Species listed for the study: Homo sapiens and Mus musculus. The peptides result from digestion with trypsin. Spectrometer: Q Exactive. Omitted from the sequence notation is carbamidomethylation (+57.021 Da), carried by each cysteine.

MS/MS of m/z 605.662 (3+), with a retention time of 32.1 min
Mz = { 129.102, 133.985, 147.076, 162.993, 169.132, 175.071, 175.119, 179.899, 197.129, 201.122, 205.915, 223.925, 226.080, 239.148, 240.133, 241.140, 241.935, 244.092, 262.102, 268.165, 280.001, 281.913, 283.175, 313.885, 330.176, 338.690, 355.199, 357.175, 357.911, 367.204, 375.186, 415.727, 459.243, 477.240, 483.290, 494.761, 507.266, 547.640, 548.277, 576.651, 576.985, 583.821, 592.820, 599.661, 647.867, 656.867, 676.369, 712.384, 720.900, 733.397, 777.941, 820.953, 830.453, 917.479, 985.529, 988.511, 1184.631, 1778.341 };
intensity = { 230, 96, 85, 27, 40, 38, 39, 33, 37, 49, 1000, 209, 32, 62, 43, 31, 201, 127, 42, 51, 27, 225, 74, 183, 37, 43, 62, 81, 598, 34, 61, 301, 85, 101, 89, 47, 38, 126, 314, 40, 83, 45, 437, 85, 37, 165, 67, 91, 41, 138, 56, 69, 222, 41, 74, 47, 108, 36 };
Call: SSSLQKPVASPGKASSQR
Reliability: 99%
Modified residues: none
Chemical formula: C75H131N25O27
Monoisotopic mass: 1813.9646 Da
Share of listed intensity explained: 52%
Backbone bonds with an ion: 14 of 17
Source protein: Complex I intermediate-associated protein 30, mitochondrial (NDUFAF1, Q9Y375)
Location: 36-53
Species: Homo sapiens
Peptide ends: one end was not made by the enzyme
Matched peaks:
175.119,y1
477.240,y4
548.277,y5
676.369,y6
338.690,y6²⁺
733.397,y7
367.204,y7²⁺
830.453,y8
415.727,y8²⁺
917.479,y9
459.243,y9²⁺
988.511,y10
494.761,y10²⁺
1184.631,y12
592.820,y12²⁺
656.867,y13²⁺
720.900,y14²⁺
820.953,y16²⁺
547.640,y16³⁺
576.651,y17³⁺
175.071,b2
262.102,b3
375.186,b4
985.529,b10
330.176,y6-NH3²⁺
583.821,y12-H2O²⁺
647.867,y13-H2O²⁺
712.384,y14-NH3²⁺
244.092,b3-H2O
357.175,b4-H2O
147.076,a2
599.661,parent-H2O³⁺
169.132,internal-PV-CO
197.129,internal-PV
201.122,internal-SL
268.165,internal-PVA
283.175,internal-PGK
355.199,internal-PVAS